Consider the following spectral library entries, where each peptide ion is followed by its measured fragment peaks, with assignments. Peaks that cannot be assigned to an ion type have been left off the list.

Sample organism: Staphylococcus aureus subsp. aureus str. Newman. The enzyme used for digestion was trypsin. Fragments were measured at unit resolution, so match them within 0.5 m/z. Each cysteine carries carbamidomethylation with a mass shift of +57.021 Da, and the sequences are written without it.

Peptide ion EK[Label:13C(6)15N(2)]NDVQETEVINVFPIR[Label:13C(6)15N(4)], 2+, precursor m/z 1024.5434
1783.03 ... 314 y15
1668.97 ... 110 y14
1654.01 ... 138 b14
1555.03 ... 195 y13 M+1
1554.00 ... 317 y13
1506.87 ... 147 b13
1488.95 ... 267 b13-18
1455.88 ... 232 y12 M+1
1454.88 ... 977 y12
1436.86 ... 125 y12-18
1407.83 ... 100 b12
1327.70 ... 123 y11 M+1
1326.83 ... 644 y11
1293.80 ... 153 b11
1275.73 ... 206 b11-18
1197.69 ... 862 y10
1180.60 ... 218 b10
1096.81 ... 643 y9
967.81 ... 275 y8
960.14 ... 184 y16^2
869.50 ... 175 y7 M+1
868.62 ... 799 y7
851.61 ... 110 y7-17 or b7
755.50 ... 999 y6
641.52 ... 287 y5
576.38 ... 110 b5-18
542.35 ... 936 y4
541.46 ... 147 b9^2
395.36 ... 237 y3
How sure: secure

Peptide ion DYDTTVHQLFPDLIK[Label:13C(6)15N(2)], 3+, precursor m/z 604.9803
767.93 ... 999 y13^2
759.03 ... 162 y13-18^2
740.60 ... 60 y6
710.48 ... 200 y12^2
559.84 ... 68 y9^2
495.27 ... 26 b4
279.06 ... 44 b2
251.11 ... 117 a2
How sure: secure

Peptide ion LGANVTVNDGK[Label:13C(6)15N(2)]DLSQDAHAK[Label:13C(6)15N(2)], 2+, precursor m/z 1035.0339
1707.04 ... 165 b17
1636.10 ... 373 b16
1618.85 ... 94 b16-17
1615.01 ... 478 y15
1597.95 ... 93 y15-17
1521.15 ... 94 b15
1513.85 ... 193 y14
1415.78 ... 142 y13 M+1
1414.81 ... 650 y13
1397.99 ... 136 y13-18 M+1
1396.87 ... 154 y13-18
1305.85 ... 106 b13
1300.90 ... 144 y12
1288.84 ... 98 b13-17
1192.83 ... 255 b12
1185.82 ... 999 y11
1175.79 ... 96 b12-17
992.65 ... 439 y9
958.04 ... 504 b19^2
922.68 ... 560 b18^2
914.66 ... 340 y17^2
884.57 ... 223 b9
877.65 ... 400 y8
857.64 ... 122 y16^2
764.52 ... 241 y7
637.60 ... 155 b7-18
549.32 ... 123 y5
434.34 ... 168 y4
How sure: secure

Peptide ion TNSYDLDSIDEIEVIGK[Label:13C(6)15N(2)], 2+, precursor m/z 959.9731
1707.99 ... 223 b15
1704.04 ... 138 y15
1616.92 ... 182 y14
1594.85 ... 120 b14
1576.82 ... 117 b14-18
1453.74 ... 549 y13
1338.73 ... 439 y12
1226.78 ... 144 y11 M+1
1225.70 ... 999 y11
1110.72 ... 729 y10
1023.62 ... 314 y9
991.53 ... 120 b9-18
910.56 ... 806 y8
909.51 ... 99 y16^2
809.44 ... 238 b7
795.56 ... 166 y7
727.54 ... 92 y13^2
694.32 ... 94 b6
676.34 ... 193 b6-18
666.42 ... 145 y6
564.20 ... 99 b5-17
553.40 ... 172 y5
How sure: secure